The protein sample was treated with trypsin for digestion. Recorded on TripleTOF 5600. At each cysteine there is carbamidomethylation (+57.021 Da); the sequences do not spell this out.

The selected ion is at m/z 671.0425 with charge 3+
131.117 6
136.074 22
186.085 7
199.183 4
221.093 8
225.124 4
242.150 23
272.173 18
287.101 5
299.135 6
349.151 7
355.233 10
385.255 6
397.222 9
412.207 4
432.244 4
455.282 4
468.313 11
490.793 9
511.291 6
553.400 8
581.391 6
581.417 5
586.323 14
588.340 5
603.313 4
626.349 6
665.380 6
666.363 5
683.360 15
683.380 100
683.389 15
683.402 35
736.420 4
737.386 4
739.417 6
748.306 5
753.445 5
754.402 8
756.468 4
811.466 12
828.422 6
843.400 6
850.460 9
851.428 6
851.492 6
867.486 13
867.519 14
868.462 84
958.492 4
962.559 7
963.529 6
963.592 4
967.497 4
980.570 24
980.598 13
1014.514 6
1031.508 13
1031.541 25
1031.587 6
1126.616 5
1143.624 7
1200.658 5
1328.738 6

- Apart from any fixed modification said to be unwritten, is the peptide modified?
  No reportable modification.

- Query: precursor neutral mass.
  Subtract 1.00728 from the m/z and multiply the result by 3: 2010.106 Da.

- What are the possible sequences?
  1) LQLLLDGNLYGQPSNLPR (near certain, 99%)

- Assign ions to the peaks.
  imm(Y) = 136.074, internal GQ = 186.085, internal YG = 221.093, b2-NH3 = 225.124, b2 = 242.150, y2 = 272.173, internal PSN = 299.135, internal YGQ = 349.151, b3 = 355.233, y3 = 385.255, y7-H2O^2 = 397.222, internal LLLD = 455.282, b4 = 468.313, b5 = 581.391, y5 = 586.323, y6-H2O = 665.380, y6-NH3 = 666.363, y6 = 683.380, b7-NH3 = 736.420, b7 = 753.445, b8-NH3 = 850.460, y8-NH3 = 851.428, b8 = 867.486, y8 = 868.462, b9-H2O = 962.559, b9 = 980.570, y9-NH3 = 1014.514, y9 = 1031.541, b10-NH3 = 1126.616, b10 = 1143.624, b11 = 1200.658, b12 = 1328.738

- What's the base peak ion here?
  m/z 683.380 is y6: the last 6 residues (PSNLPR), charge 1+.